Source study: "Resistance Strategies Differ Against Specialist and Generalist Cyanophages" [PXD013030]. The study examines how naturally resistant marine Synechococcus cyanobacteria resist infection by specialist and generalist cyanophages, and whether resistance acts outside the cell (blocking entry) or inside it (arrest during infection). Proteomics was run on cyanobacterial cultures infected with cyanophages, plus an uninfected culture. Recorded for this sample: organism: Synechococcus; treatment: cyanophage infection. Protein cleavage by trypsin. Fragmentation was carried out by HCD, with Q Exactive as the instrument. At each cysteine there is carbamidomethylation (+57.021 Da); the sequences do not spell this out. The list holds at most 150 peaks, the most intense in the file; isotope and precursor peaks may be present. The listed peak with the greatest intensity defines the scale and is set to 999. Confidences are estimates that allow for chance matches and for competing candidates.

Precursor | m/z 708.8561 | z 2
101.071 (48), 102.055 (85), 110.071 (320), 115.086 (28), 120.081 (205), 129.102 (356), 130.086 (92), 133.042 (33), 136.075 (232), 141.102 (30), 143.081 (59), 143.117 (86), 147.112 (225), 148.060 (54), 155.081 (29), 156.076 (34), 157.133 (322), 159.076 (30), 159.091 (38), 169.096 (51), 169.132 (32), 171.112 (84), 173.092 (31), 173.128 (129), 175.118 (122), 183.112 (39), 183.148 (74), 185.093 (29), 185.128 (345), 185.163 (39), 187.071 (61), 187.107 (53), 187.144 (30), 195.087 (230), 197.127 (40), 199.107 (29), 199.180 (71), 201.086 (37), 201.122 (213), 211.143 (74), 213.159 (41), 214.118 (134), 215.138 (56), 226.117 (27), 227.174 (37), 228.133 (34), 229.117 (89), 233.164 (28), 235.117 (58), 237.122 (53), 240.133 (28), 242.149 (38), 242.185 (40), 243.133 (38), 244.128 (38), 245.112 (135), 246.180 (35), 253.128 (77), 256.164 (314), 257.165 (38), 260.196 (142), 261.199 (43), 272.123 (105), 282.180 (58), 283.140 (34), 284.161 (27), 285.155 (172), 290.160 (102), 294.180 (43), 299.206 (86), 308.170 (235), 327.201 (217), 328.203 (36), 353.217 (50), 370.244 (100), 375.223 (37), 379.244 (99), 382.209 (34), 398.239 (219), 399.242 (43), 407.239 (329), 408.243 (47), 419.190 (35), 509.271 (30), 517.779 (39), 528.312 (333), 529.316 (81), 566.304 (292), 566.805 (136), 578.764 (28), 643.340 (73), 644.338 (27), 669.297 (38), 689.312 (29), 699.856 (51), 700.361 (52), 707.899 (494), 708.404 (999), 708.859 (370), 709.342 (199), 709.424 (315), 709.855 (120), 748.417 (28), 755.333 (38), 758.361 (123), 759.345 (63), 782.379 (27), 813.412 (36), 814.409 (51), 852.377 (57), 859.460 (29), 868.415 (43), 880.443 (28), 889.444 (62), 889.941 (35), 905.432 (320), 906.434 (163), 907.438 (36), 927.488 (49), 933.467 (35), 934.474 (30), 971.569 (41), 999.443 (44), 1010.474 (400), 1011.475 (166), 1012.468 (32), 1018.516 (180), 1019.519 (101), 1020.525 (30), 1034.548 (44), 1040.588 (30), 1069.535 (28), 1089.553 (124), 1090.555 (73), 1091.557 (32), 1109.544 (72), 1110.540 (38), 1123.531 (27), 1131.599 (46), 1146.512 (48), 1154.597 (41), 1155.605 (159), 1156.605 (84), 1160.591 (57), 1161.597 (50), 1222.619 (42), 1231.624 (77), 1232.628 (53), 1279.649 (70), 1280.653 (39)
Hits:
  HGLVPMLCGSAFK	99%
Precursor mass error: -5.4 ppm | Share of listed intensity explained: 25% | Precursor neutral mass: 1415.698 Da | Residues whose order the peaks leave open: P5-M6, G9-A11
Ion assignments:
| m/z | ion |
|---|---|
| 1010.47 | y9 |
| 708.86 | precursor++ |
| 129.10 | y1-H2O |
| 407.24 | b4 |
| 110.07 | imm H |
| 308.17 | b3 |
| 195.09 | b2 |
| 147.11 | y1 |
| 120.08 | imm F |
| 1011.48 | y9 isotope |
| 290.16 | b3-H2O |
| 379.24 | a4 |
| 130.09 | y1-NH3 |
| 1109.54 | y10 |
| 1279.65 | y12 |
| 700.36 | precursor-H2O++ isotope |
| 699.86 | precursor-H2O++ |
| 408.24 | b4 isotope |
| 294.18 | y2 |
| 1222.62 | y11 |
| 1280.65 | y12 isotope |
| 669.30 | y6 |
| 1110.54 | y10 isotope |
| 133.04 | imm C(cam) |
| 509.27 | y5 |
| 748.42 | b7 |
| 1123.53 | b11 |
| 782.38 | y7 |